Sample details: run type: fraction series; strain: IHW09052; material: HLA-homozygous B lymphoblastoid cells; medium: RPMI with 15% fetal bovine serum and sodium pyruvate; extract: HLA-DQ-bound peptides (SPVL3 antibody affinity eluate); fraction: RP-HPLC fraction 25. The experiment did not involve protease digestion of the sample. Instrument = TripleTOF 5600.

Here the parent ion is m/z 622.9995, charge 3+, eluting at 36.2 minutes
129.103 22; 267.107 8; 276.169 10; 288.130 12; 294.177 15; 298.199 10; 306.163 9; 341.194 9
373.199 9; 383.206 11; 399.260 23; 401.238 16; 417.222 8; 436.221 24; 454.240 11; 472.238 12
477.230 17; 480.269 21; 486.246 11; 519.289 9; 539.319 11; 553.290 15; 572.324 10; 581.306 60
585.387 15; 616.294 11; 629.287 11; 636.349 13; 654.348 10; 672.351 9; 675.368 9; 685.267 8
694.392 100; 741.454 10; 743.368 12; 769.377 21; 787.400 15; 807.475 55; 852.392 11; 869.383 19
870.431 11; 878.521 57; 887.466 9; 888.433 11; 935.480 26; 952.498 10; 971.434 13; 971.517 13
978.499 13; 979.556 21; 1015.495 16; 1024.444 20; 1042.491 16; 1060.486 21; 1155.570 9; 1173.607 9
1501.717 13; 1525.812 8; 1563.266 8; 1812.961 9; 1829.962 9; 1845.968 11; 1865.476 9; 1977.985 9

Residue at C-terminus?
K = lysine.

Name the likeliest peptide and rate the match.
EVKDVTDTTALITWFK
Certainty: 0.99
Could also be: none in contention

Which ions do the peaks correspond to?
y5+ 694.392, y4+ 581.306, y7+ 878.521, y6+ 807.475, b8-NH3++ 436.221, internal TALI 399.260, y1-H2O+ 129.103, b7-H2O+ 769.377, y3+ 480.269, b10+ 1060.486, y8+ 979.556, b10-H2O+ 1042.491, y2+ 294.177, b5-H2O+ 553.290, b7+ 787.400, b9-H2O+ 971.434, internal TW 288.130, b4+ 472.238, b9-H2O++ 486.246, b4-H2O+ 454.240, b8+ 888.433, b8-H2O+ 870.431, b6-H2O+ 654.348, y2-H2O+ 276.169, b11+ 1173.607, b6+ 672.351, b11-H2O+ 1155.570